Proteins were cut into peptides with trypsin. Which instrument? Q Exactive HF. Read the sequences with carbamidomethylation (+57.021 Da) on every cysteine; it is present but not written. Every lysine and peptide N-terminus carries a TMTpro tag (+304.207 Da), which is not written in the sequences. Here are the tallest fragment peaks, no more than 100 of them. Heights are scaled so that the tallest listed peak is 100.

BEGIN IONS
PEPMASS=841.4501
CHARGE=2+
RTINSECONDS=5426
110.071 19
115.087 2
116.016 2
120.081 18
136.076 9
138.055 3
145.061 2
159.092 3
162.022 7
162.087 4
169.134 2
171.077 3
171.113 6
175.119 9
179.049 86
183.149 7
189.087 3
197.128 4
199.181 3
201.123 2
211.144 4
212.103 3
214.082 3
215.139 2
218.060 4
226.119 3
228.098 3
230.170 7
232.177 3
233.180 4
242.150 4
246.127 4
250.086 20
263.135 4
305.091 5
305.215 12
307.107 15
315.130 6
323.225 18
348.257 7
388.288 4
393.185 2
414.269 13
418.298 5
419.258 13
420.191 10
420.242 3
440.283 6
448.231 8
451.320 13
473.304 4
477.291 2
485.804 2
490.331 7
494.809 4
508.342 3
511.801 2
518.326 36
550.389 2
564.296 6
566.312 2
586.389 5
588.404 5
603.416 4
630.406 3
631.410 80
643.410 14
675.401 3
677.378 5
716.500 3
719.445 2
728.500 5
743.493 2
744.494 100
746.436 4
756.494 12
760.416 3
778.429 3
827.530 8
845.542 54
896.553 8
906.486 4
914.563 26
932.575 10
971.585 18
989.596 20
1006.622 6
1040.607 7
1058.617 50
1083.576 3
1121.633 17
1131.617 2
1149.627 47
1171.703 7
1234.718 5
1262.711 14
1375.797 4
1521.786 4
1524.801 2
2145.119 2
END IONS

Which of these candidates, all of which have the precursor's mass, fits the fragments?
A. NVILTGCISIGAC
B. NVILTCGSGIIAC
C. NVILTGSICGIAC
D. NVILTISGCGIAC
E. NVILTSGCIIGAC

Choice E, NVILTSGCIIGAC.

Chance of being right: 99%
Fragment annotation:
145.061 → internal SG
171.077 → internal TS-H2O
171.113 → internal IG
179.049 → y1+
189.087 → internal TS
197.128 → internal LT-H2O
215.139 → internal LT
218.060 → internal GC
242.150 → internal IGA
250.086 → y2+
305.091 → internal SGC
305.215 → intact tag
307.107 → y3+
419.258 → b1+
420.191 → y4+
490.331 → a2+
518.326 → b2+
603.416 → a3+
631.410 → b3+
716.500 → a4+
744.494 → b4+
827.530 → b5-H2O+
845.542 → b5+
914.563 → b6-H2O+
932.575 → b6+
971.585 → b7-H2O+
989.596 → b7+
1121.633 → a8+
1131.617 → b8-H2O+
1149.627 → b8+
1234.718 → a9+
1262.711 → b9+
1375.797 → b10+